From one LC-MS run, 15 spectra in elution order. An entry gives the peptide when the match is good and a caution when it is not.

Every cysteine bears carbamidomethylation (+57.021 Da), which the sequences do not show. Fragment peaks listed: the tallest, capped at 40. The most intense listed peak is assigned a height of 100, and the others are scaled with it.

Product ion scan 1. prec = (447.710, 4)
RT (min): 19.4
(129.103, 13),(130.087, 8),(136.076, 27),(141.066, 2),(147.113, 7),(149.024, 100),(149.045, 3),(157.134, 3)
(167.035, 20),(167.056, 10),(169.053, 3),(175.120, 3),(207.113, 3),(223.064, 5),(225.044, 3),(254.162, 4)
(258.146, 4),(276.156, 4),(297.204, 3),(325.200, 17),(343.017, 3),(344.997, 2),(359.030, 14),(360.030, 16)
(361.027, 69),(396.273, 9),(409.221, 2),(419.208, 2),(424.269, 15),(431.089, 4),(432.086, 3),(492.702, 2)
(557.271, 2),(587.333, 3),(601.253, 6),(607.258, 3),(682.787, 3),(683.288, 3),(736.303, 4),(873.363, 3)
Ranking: {"RPAVYAEQHESDEEK": "firm, 99%"}
Modified residues: none; Elemental formula: C75H114N22O29; Calculated monoisotopic mass: 1786.8122 Da; Backbone bonds with an ion: 9 of 14
Peak annotations: y1-H2O+ at 129.10 | y1-NH3+ at 130.09 | Imm-Y at 136.08 | y1+ at 147.11 | b2+ at 254.16 | y2-H2O+ at 258.15 | y2+ at 276.16 | a3+ at 297.20 | b3+ at 325.20 | a4+ at 396.27 | b4+ at 424.27 | y8-NH3++ at 492.70 | b5+ at 587.33 | y10++ at 601.25 | y5+ at 607.26 | y11++ at 682.79 | y11++ isotope at 683.29 | y6+ at 736.30 | y7+ at 873.36

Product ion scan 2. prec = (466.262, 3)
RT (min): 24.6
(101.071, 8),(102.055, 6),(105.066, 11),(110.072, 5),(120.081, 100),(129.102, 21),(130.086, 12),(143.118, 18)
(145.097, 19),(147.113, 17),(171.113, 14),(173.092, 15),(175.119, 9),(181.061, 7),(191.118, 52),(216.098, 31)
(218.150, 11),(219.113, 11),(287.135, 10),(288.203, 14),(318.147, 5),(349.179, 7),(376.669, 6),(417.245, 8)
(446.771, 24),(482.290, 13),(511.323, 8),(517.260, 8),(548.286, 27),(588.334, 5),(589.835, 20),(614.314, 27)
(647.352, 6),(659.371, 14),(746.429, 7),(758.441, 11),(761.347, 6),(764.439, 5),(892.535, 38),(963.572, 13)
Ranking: {"AFSQAPQRPPVAK": "firm, 99%"}
Modified residues: none; Elemental formula: C63H101N19O17; Calculated monoisotopic mass: 1395.7623 Da; Backbone bonds with an ion: 6 of 12
Peak annotations: Imm-Q at 101.07 | Imm-F at 120.08 | y1-H2O+ at 129.10 | y1-NH3+ at 130.09 | int. VA-CO at 143.12 | y1+ at 147.11 | int. VA at 171.11 | a2+ at 191.12 | int. SQ at 216.10 | y2+ at 218.15 | b2+ at 219.11 | int. SQA at 287.14 | y8++ at 446.77 | y9++ at 482.29 | y5+ at 511.32 | y11++ at 589.84 | y8+ at 892.54 | y9+ at 963.57

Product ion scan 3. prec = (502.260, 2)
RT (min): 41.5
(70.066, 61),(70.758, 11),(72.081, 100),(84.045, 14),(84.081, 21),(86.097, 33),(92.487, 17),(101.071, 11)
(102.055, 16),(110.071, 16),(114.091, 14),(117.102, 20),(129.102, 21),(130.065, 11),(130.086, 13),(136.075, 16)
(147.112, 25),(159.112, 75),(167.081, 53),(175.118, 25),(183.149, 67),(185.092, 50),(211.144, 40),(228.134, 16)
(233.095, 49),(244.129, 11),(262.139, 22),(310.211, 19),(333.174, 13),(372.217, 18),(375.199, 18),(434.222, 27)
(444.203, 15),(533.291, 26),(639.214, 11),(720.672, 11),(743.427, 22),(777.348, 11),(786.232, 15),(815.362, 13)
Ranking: {"EMPIVTADK": "firm, 99%"}
Modified residues: none; Elemental formula: C43H74N10O15S; Calculated monoisotopic mass: 1002.5056 Da; Backbone bonds with an ion: 6 of 8
Peak annotations: Imm-P at 70.07 | Imm-V at 72.08 | Imm-E-H2O at 84.05 | Imm-K-NH3 at 84.08 | Imm-L/I at 86.10 | a1+ at 102.06 | y1-H2O+ at 129.10 | y1-NH3+ at 130.09 | y1+ at 147.11 | int. PI-CO at 183.15 | int. PI at 211.14 | a2+ at 233.10 | y2-H2O+ at 244.13 | y2+ at 262.14 | int. PIV at 310.21 | y3+ at 333.17 | y7++ at 372.22 | y4+ at 434.22 | y5+ at 533.29 | y7+ at 743.43

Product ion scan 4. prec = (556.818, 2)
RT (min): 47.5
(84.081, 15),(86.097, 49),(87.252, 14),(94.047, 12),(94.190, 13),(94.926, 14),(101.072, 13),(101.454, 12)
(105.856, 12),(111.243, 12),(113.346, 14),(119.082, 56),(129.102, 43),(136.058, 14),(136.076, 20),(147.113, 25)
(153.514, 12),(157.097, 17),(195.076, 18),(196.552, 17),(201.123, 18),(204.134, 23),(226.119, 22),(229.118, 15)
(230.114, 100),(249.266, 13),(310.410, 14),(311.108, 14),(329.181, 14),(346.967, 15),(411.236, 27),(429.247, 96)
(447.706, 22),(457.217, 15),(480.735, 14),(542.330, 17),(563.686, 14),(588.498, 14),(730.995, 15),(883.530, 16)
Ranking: {"TQVEILPQGK": "firm, 99%"}
Modified residues: none; Elemental formula: C49H85N13O16; Calculated monoisotopic mass: 1111.6237 Da; Backbone bonds with an ion: 6 of 9
Peak annotations: Imm-K-NH3 at 84.08 | Imm-L/I at 86.10 | Imm-Q at 101.07 | y1-H2O+ at 129.10 | y1+ at 147.11 | y2+ at 204.13 | b2+ at 230.11 | b3+ at 329.18 | y4-H2O+ at 411.24 | y4+ at 429.25 | y5+ at 542.33 | y8+ at 883.53

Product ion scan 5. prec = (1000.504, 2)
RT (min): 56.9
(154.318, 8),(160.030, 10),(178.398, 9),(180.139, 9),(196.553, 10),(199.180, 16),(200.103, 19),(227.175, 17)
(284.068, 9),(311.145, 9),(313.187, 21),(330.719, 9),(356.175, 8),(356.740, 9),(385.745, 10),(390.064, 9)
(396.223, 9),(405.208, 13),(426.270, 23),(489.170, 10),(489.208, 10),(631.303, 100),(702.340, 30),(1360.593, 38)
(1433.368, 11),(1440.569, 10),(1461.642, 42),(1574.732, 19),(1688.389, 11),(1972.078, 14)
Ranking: {"ILAQLTGTENEQAPENSGK": "good, 90%"}
Modified residues: none; Elemental formula: C83H138N24O33; Calculated monoisotopic mass: 1998.9858 Da; Backbone bonds with an ion: 7 of 18
Peak annotations: a2+ at 199.18 | int. AQ at 200.10 | b2+ at 227.18 | int. LAQ at 313.19 | y4+ at 405.21 | b4+ at 426.27 | y6+ at 631.30 | y7+ at 702.34 | y13+ at 1360.59 | y14+ at 1461.64 | y15+ at 1574.73

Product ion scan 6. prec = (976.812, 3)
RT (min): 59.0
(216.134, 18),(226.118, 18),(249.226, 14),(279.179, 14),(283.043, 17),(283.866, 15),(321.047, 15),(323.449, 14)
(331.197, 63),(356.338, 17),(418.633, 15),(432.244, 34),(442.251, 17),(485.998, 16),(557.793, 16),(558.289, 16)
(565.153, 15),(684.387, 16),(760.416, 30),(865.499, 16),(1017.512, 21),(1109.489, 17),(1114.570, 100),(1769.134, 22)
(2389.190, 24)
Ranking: {"ASKPPALSLSESQCETQPQESGAITPSK": "tentative, 60%", "anything else": "tentative, 40%"}
Peak annotations: y2-H2O+ at 216.13 | int. QP at 226.12 | y3+ at 331.20 | y4+ at 432.24 | y11++ at 557.79 | y8+ at 760.42 | b9+ at 865.50 | y10+ at 1017.51 | y11+ at 1114.57

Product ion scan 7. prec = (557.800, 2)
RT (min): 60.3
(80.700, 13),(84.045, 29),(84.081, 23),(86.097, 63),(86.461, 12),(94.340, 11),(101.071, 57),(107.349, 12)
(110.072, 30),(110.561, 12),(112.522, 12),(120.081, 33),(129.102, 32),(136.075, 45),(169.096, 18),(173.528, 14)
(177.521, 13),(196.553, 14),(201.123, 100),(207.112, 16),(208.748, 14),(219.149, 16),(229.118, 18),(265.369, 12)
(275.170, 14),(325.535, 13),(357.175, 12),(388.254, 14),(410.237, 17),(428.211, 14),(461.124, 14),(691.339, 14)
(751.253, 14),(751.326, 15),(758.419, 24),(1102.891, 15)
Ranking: {"DLQAMPAIQK": "firm, 99%"}
Modified residues: none; Elemental formula: C48H83N13O15S; Calculated monoisotopic mass: 1113.5852 Da; Backbone bonds with an ion: 5 of 9
Peak annotations: Imm-Q-NH3 at 84.05 | Imm-K-NH3 at 84.08 | Imm-L/I at 86.10 | Imm-Q at 101.07 | y1-H2O+ at 129.10 | a2+ at 201.12 | b2+ at 229.12 | y2+ at 275.17 | b3+ at 357.18 | y3+ at 388.25 | int. PAIQ at 410.24 | b4+ at 428.21 | y7+ at 758.42

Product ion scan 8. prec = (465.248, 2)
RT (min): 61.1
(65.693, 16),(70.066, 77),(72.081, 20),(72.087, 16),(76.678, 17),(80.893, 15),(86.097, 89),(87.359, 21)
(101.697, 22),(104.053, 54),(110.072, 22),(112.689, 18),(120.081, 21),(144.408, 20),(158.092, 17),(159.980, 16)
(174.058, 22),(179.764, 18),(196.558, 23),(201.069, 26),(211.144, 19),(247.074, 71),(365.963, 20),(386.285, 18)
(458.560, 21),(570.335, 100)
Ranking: {"MDLPINAR": "good, 90%"}
Modified residues: none; Elemental formula: C39H68N12O12S; Calculated monoisotopic mass: 928.4800 Da; Backbone bonds with an ion: 2 of 7
Peak annotations: Imm-P at 70.07 | Imm-L/I at 86.10 | Imm-M at 104.05 | y1-NH3+ at 158.09 | int. LP at 211.14 | b2+ at 247.07 | y5+ at 570.34

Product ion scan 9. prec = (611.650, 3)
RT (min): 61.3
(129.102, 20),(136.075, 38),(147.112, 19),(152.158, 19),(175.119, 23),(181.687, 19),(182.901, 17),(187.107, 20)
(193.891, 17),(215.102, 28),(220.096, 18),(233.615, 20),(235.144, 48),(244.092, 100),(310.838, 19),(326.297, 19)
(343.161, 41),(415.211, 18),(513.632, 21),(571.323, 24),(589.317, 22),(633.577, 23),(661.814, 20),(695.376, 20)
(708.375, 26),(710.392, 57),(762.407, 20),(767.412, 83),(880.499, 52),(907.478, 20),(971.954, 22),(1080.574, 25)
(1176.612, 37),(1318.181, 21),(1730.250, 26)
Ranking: {"VDLTNNPTAIEHIHMK": "good, 90%"}
Modified residues: none; Elemental formula: C79H129N23O25S; Calculated monoisotopic mass: 1831.9251 Da; Backbone bonds with an ion: 5 of 15
Peak annotations: y1-H2O+ at 129.10 | y1+ at 147.11 | a2+ at 187.11 | b2+ at 215.10 | y3+ at 415.21 | y7+ at 907.48 | y10+ at 1176.61

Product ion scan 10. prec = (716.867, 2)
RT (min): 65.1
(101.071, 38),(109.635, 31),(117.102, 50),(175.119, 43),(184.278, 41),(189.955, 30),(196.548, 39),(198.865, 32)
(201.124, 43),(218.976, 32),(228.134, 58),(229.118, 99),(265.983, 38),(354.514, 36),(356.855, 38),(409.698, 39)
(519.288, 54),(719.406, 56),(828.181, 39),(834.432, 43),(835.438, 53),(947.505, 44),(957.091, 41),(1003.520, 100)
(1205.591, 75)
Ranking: {"VQEEIDTVIGSSR": "firm, 99%"}
Modified residues: none; Elemental formula: C59H101N17O24; Calculated monoisotopic mass: 1431.7205 Da; Backbone bonds with an ion: 5 of 12
Peak annotations: Imm-Q at 101.07 | y1+ at 175.12 | b2+ at 228.13 | y5+ at 519.29 | y7+ at 719.41 | y8+ at 834.43 | y11+ at 1205.59

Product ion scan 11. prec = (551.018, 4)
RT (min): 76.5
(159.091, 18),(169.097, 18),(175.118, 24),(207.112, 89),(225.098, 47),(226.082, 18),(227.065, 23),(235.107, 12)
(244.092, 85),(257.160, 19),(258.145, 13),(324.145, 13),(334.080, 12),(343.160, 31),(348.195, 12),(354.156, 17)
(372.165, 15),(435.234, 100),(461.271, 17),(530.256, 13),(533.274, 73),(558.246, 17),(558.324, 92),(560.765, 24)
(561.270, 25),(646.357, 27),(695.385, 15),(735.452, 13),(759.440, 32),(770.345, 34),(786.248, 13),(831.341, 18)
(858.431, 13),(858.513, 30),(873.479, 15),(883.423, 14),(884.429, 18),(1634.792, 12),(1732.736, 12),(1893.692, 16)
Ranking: {"GNFHLHVSNNPTLGYDPYR": "good, 90%"}
Modified residues: none; Elemental formula: C99H141N29O29; Calculated monoisotopic mass: 2200.0450 Da; Backbone bonds with an ion: 5 of 18
Peak annotations: y1+ at 175.12 | y3+ at 435.23 | b10++ at 560.77 | b10++ isotope at 561.27 | y6+ at 770.35 | y7+ at 883.42

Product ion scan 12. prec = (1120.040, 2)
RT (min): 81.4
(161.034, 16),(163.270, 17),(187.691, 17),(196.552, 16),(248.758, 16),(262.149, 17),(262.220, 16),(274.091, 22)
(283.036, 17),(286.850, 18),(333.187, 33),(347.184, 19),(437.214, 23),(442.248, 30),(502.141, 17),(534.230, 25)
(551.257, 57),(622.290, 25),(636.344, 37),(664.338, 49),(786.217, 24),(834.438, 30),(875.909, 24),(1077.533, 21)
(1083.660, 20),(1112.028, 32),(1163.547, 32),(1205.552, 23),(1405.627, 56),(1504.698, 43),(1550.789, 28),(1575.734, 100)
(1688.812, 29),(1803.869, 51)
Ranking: {"LGEHNIAVNEGTEQWIDASR": "good, 90%"}
Modified residues: none; Elemental formula: C95H147N29O34; Calculated monoisotopic mass: 2238.0665 Da; Backbone bonds with an ion: 8 of 19
Peak annotations: y2+ at 262.15 | y3+ at 333.19 | b4+ at 437.21 | b5-NH3+ at 534.23 | b5+ at 551.26 | a6+ at 636.34 | b6+ at 664.34 | b8+ at 834.44 | b10+ at 1077.53 | y12+ at 1405.63 | y13+ at 1504.70 | y14+ at 1575.73 | y15+ at 1688.81

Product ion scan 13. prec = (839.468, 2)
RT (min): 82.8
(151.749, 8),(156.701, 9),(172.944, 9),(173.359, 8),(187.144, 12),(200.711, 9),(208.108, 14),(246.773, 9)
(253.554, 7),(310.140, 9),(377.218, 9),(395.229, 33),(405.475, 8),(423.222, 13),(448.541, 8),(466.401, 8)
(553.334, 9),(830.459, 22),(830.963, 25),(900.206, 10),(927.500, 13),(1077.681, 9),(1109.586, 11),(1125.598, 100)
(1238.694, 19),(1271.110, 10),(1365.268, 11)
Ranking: {"QPTIIPTPNSNVAIGR": "good, 90%"}
Modified residues: none; Elemental formula: C73H124N22O23; Calculated monoisotopic mass: 1676.9210 Da; Backbone bonds with an ion: 3 of 15
Peak annotations: b2-H2O+ at 208.11 | b3-NH3+ at 310.14 | b4-NH3+ at 423.22 | b5+ at 553.33 | parent-NH3++ at 830.96 | y9+ at 927.50 | y11+ at 1125.60 | y12+ at 1238.69

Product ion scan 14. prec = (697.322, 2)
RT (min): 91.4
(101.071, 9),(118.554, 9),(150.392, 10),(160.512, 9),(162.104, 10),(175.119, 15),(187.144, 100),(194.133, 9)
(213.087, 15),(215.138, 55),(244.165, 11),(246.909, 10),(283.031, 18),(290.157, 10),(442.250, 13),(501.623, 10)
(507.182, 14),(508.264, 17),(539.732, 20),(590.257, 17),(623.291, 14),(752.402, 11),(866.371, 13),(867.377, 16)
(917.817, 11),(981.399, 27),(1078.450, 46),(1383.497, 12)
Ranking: {"TLTPDQDDFWR": "firm, 99%"}
Modified residues: none; Elemental formula: C62H88N16O21; Calculated monoisotopic mass: 1392.6310 Da; Backbone bonds with an ion: 7 of 10
Peak annotations: Imm-Q at 101.07 | y1+ at 175.12 | a2+ at 187.14 | int. PD at 213.09 | b2+ at 215.14 | y3+ at 508.26 | y8++ at 539.73 | y9++ at 590.26 | y4+ at 623.29 | y6+ at 866.37 | y7+ at 981.40 | y8+ at 1078.45

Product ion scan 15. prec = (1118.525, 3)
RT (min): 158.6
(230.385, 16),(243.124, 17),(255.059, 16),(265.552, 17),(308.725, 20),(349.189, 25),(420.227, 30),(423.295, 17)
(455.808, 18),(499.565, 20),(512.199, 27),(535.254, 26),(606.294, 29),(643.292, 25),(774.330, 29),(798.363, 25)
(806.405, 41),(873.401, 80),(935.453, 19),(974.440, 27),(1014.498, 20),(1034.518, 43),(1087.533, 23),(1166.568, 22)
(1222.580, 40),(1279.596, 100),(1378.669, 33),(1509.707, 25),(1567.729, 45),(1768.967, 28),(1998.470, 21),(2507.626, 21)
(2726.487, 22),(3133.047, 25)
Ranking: {"EAVDDIMVTLNEAASEVGMVGGMVESIADAMAK": "firm, 99%"}
Modified residues: none; Elemental formula: C139H233N35O52S4; Calculated monoisotopic mass: 3352.5547 Da; Backbone bonds with an ion: 16 of 32
Peak annotations: y3+ at 349.19 | y4+ at 420.23 | b5-H2O+ at 512.20 | y5+ at 535.25 | y6+ at 606.29 | b6+ at 643.29 | b7+ at 774.33 | y8+ at 806.41 | b8+ at 873.40 | y9+ at 935.45 | b9+ at 974.44 | y10+ at 1034.52 | b10+ at 1087.53 | y12+ at 1222.58 | y13+ at 1279.60 | y14+ at 1378.67 | y15+ at 1509.71

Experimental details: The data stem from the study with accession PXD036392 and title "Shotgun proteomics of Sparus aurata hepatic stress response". This sample is of Sparus aurata origin. Experimental condition: material: liver; trial: overcrowding; time: 54 days. Protease for the digest: trypsin. Instrument used: Q Exactive.